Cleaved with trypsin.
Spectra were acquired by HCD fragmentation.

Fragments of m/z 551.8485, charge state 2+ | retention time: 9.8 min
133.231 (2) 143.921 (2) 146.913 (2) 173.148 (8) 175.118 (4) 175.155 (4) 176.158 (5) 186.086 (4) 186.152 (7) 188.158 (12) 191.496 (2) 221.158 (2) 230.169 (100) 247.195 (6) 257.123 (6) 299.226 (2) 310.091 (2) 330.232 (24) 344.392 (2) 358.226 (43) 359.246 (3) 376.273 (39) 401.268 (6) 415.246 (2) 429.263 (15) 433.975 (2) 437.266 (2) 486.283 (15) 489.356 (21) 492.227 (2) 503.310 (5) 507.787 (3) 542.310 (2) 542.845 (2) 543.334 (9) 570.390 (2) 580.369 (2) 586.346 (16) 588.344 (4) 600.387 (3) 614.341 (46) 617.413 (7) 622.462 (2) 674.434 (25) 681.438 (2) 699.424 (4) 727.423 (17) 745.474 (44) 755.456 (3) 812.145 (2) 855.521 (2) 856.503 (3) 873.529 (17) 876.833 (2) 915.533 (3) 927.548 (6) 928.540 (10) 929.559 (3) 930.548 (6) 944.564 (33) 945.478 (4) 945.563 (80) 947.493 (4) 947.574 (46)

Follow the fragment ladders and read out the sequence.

The neutral mass of the precursor (m/z 551.8485, 2+) is 1101.682 Da.

From the C-terminus, the y series, with water plus one proton (19.018) as its origin:
y1 376.273: +357.255 = K(+229.16)
y2 489.356: +113.083 = L/I
y ion 617.413: +128.057 = a gap (could be Q, or A + G, in either order)
y ion 745.474: +128.061 = a gap (could be Q, or A + G, in either order)
Whole peptide (MH+) minus the last y ion: 357.22 = Q with the terminal +229.16

b series (read from the N-terminus; start 1.007, a proton):
b1 358.226: +357.219 = Q with the terminal +229.16
b2 415.246: +57.020 = G
b3 486.283: +71.037 = A
b ion 614.341: +128.058 = a gap (could be Q, or A + G, in either order)
b ion 727.423: +113.082 = L/I
Last b ion to whole peptide (MH+, less water): 357.26 = K(+229.16)

Putting the steps together: [+229.1629]-QGA<gap 128.058>LK[+229.1629]. This is not a full sequence. Read L as L or I.

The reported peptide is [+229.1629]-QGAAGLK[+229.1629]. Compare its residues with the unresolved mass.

The gap of 128.058 is AG, calculated 128.059.
Whole peptide: calculated 1101.691 Da, measured 1101.682.

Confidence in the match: probable, 90%
What each peak is: {"230.169": "intact tag", "257.123": "internal-GAAG", "330.232": "a(1)", "358.226": "b(1)", "359.246": "y(1)-17", "376.273": "y(1)", "415.246": "b(2)", "486.283": "b(3)", "489.356": "y(2)", "542.845": "precursor-18(2+)", "543.334": "precursor-17(2+)", "586.346": "a(5)", "600.387": "y(4)-17", "614.341": "b(5)", "617.413": "y(4)", "699.424": "a(6)", "727.423": "b(6)", "745.474": "y(6)"}